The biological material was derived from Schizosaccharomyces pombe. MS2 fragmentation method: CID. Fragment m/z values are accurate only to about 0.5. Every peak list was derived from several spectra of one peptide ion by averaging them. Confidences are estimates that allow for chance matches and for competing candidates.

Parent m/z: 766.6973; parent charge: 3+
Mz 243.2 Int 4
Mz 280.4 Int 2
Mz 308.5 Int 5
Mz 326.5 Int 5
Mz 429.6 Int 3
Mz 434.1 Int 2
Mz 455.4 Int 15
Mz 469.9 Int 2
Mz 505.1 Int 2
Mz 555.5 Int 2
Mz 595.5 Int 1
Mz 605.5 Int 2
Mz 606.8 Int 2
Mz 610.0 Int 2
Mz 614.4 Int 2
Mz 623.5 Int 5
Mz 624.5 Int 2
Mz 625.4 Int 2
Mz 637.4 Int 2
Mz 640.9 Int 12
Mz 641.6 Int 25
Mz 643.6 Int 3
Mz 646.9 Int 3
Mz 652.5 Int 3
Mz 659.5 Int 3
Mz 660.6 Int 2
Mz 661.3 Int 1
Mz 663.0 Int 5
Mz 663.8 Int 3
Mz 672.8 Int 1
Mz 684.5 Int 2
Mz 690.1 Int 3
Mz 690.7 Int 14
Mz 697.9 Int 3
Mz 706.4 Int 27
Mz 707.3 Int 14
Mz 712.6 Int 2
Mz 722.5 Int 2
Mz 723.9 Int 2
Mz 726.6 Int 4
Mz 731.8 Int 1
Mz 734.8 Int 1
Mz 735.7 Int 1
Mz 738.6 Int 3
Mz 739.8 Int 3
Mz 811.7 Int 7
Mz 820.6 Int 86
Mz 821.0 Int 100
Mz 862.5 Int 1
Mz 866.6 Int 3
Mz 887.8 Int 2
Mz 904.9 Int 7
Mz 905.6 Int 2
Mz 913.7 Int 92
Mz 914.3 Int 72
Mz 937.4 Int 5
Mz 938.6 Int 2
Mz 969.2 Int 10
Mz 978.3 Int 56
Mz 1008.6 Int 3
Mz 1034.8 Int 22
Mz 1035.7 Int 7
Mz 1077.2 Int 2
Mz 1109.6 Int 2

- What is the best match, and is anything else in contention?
    ETIEWLDSNTTAAKDEFEAK (confidence 0.99)

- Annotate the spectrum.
  455.4	b4-H2O
555.5	y10^2
623.5	y5
624.5	y5 isotope
659.5	b5
660.6	b5 isotope
663.0	y12^2
706.4	y13^2
738.6	y6
820.6	y15^2
866.6	y7
913.7	y16^2
937.4	y8
938.6	y8 isotope
969.2	y17-H2O^2
978.3	y17^2
1008.6	y9
1034.8	y18^2
1109.6	y10

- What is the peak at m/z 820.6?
  Ion: y15^2. m/z: 820.6. Corresponds to the last 15 residues (LDSNTTAAKDEFEAK), charge 2+.

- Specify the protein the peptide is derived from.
  Probable heat shock protein ssa2 (ssa2, O59855), residues 574 to 593.

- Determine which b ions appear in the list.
  b5.